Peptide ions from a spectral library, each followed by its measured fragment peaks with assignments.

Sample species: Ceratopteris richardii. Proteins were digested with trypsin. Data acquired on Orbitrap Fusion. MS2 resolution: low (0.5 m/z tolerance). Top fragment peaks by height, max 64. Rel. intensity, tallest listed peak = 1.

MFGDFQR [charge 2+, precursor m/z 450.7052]
159.03(0.011)
170.06(0.015)
175.21(0.027) [y1]
206.21(0.039)
216.08(0.014)
225.18(0.013)
251.10(0.322) [a2]
252.10(0.040)
253.11(0.022)
270.25(0.012)
278.34(0.010)
279.11(0.212) [b2]
280.11(0.029)
288.16(0.057)
299.10(0.036)
303.25(0.014)
316.08(0.140)
320.11(0.012)
336.13(0.022) [b3]
361.34(0.014)
369.05(0.016)
385.33(0.047) [y6++]
393.49(0.011)
401.26(0.012)
409.53(0.013)
419.00(0.042)
424.93(0.011)
426.94(0.069)
432.40(0.011)
433.49(0.087)
434.20(0.039)
435.48(0.011)
436.43(0.014)
437.44(0.016)
439.23(0.012)
440.07(0.012)
440.94(0.012)
441.97(0.135) [prec-H2O++]
442.75(1.000)
444.19(0.018)
444.88(0.014)
458.29(0.085)
461.91(0.014)
523.31(0.011)
530.61(0.019)
536.55(0.024)
548.29(0.012)
565.28(0.029) [y4]
569.31(0.014)
586.37(0.356)
587.49(0.014)
590.18(0.036)
590.85(0.047)
614.21(0.016)
622.25(0.805) [y5]
623.20(0.243) [y5 isotope]
627.88(0.011)
667.32(0.010)
692.34(0.013)
715.38(0.056)
727.28(0.014)
769.32(0.223) [y6]
770.34(0.104) [y6 isotope]
771.28(0.013)
ID confidence: probable

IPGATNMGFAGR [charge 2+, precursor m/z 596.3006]
311.25(0.018)
339.19(0.016)
418.29(0.023) [y8-H2O++]
422.24(0.015)
435.19(0.010)
440.26(0.011)
450.22(0.012) [y4]
477.18(0.011)
507.32(0.051) [y5]
510.23(0.014)
517.31(0.017)
530.57(0.032)
531.27(0.034)
539.90(1.000) [y11++]
548.29(0.021)
572.28(0.014)
574.09(0.015)
578.15(0.017)
578.91(0.021)
584.21(0.012)
587.05(0.087) [prec-H2O++]
587.84(0.081)
588.77(0.012)
638.22(0.028) [y6]
645.31(0.056)
716.40(0.037)
733.39(0.018)
734.34(0.014)
752.27(0.033) [y7]
753.30(0.013) [y7 isotope]
793.93(0.021)
834.35(0.019)
835.37(0.014)
853.33(0.078) [y8]
854.29(0.028) [y8 isotope]
863.49(0.033)
924.41(0.015)
981.42(0.098) [y10]
982.42(0.045) [y10 isotope]
992.37(0.029)
1078.38(0.025) [y11]
1079.45(0.030)
ID confidence: secure

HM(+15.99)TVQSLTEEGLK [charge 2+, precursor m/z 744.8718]
249.07(0.098)
418.98(0.086)
422.17(0.095)
507.23(0.091)
557.82(0.245)
559.75(0.249)
561.12(0.133)
570.50(0.106)
582.78(0.121)
603.48(0.147)
604.32(0.120)
614.89(0.165)
635.27(0.097)
652.13(0.090)
659.06(0.090)
660.41(0.125)
668.05(0.104)
669.58(0.086)
671.21(0.099)
672.40(0.149)
676.36(0.219) [y6]
685.47(0.180)
687.85(0.267)
692.26(0.178)
704.00(0.286)
709.17(0.145)
712.98(1.000)
714.22(0.182)
716.16(0.152)
717.94(0.441)
726.02(0.433)
727.09(0.717)
728.31(0.197)
729.33(0.306)
730.85(0.129)
732.16(0.207)
734.31(0.159)
735.89(0.804) [prec-H2O++]
749.28(0.093)
790.89(0.089)
803.94(0.085)
819.58(0.089)
826.47(0.157)
837.05(0.100)
850.12(0.154)
867.12(0.215)
876.40(0.107) [y8]
917.22(0.108)
939.73(0.085)
945.66(0.106)
953.71(0.112)
979.59(0.085)
982.78(0.083)
994.45(0.103)
1001.31(0.126)
1004.45(0.183) [y9]
1010.35(0.117)
1063.26(0.178)
1103.47(0.156) [y10]
1204.51(0.431) [y11]
1205.46(0.182) [y11 isotope]
1343.72(0.209)
1351.62(0.083) [y12]
1361.70(0.095)
ID confidence: secure